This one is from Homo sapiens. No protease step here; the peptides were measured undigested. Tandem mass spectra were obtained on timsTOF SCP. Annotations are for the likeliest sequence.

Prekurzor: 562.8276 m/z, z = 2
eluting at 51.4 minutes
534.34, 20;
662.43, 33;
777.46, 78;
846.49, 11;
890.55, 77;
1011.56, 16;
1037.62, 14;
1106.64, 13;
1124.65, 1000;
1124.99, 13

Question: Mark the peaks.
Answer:
ion	m/z
y4	534.34
y5	662.43
y6	777.46
b7	846.49
y7	890.55
y8	1037.62
precursor	1124.65

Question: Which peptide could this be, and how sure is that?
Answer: SFIDKVRFL (99%)

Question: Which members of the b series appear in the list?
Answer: b7.

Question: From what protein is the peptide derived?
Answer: Keratin, type II cytoskeletal 73 (KRT73, Q86Y46), residues 145 to 153 (not unique: other genes encoding it, 18).

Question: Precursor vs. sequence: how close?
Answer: The error is +1.5 ppm relative to the theoretical m/z of 562.8268.